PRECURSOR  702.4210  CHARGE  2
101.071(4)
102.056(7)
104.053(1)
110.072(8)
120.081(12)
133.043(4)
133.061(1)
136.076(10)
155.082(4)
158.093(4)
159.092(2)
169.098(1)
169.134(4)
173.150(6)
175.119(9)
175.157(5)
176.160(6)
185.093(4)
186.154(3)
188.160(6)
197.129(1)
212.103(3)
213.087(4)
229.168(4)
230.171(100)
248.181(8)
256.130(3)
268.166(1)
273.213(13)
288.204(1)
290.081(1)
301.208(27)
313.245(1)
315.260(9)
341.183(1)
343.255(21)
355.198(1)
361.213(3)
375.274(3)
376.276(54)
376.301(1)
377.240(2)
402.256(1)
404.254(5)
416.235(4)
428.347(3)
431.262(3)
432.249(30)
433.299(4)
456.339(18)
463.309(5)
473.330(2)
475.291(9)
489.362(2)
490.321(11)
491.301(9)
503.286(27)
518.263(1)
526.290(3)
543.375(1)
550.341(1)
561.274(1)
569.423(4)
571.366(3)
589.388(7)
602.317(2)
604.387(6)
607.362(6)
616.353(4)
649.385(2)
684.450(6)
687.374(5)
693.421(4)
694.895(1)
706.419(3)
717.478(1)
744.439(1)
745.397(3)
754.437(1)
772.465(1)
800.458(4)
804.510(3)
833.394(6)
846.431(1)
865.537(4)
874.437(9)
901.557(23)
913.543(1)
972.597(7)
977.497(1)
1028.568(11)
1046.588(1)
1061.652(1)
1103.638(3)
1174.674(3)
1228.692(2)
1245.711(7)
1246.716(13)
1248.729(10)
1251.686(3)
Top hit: [TMT6plex]-AMAPSLLDK[TMT6plex] (confidence 99%)
Calculated mass: 1402.8260 Da | Precursor error: +1.1 ppm | Matched intensity: 52% | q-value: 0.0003 | From protein: Protein kish (TMEM167A, A0A669DEA1) | Location: 27-35 | Species: Oreochromis niloticus | Precursor neutral mass: 1402.827 Da
Matched peaks: {"104.053": "imm. M", "230.171": "cleaved tag", "256.130": "int(APS)", "273.213": "a1", "301.208": "b1", "376.276": "y1", "404.254": "a2", "432.249": "b2", "475.291": "a3", "491.301": "y2", "503.286": "b3", "526.290": "int(PSLLD)", "604.387": "y3", "687.374": "b5", "693.421": "precursor-H2O^2+", "717.478": "y4", "772.465": "a6", "800.458": "b6", "804.510": "y5", "901.557": "y6", "913.543": "b7", "972.597": "y7", "1028.568": "b8", "1103.638": "y8"}

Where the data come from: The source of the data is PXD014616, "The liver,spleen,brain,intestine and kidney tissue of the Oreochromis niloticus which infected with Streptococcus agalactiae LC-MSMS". The sample originates from Oreochromis niloticus niloticus. Nile tilapia were infected with a virulent Streptococcus agalactiae strain (HN016) or its attenuated passage-derived strain (YM001), alongside uninfected controls, to study how the pathogen causes acute meningitis. Host tissues were analysed by TMT-labelled quantitative proteomics with high-pH peptide fractionation. Sample conditions: fraction: 5. For digestion, trypsin was used. Instrument: Q Exactive (fragmentation by HCD).